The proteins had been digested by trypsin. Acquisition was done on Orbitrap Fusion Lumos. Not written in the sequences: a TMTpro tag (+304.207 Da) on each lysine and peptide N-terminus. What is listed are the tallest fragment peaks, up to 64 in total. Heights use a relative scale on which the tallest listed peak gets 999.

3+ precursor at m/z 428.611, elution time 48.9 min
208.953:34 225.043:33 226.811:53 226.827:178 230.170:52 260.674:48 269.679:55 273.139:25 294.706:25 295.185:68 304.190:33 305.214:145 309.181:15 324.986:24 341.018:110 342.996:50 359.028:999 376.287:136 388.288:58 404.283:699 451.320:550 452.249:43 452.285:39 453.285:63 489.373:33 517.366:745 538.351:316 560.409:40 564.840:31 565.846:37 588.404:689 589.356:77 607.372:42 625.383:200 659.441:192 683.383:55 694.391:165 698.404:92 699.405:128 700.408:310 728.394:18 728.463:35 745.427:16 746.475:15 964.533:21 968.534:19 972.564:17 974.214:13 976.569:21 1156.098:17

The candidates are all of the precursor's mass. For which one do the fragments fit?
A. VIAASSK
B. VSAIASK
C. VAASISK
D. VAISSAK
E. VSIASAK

Answer: A

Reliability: 99%
Marked peaks: 451.320 [y1 +K]; 538.351 [y2 +S]; 269.679 [y2++]; 625.383 [y3 +S]; 404.283 [b1 +V]; 517.366 [b2 +I]; 588.404 [b3 +A]; 659.441 [b4 +A]; 746.475 [b5 +S]; 260.674 [y2-H2O++]; 607.372 [y3-H2O]; 304.190 [y3-H2O++]; 728.463 [b5-H2O]; 376.287 [a1]; 489.373 [a2]; 560.409 [a3]; 305.214 [whole tag]